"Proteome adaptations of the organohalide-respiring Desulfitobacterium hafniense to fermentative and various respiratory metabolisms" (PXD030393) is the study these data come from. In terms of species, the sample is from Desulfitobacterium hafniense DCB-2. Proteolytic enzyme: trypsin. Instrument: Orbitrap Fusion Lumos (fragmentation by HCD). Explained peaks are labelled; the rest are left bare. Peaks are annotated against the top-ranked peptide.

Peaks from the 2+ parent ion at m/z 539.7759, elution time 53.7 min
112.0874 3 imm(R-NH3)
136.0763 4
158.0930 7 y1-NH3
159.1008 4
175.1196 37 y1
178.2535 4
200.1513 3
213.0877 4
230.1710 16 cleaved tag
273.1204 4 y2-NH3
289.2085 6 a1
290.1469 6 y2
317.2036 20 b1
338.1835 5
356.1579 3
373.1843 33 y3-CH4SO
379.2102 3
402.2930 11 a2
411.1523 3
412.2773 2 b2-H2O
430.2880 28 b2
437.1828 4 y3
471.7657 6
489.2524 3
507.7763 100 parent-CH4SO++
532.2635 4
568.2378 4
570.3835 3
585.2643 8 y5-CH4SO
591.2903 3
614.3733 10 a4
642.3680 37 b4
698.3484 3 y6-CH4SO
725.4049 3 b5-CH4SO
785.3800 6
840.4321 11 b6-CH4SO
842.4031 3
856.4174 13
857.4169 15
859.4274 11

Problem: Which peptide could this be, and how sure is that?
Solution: (+229.16)-SLPDM(+15.99)DR - secure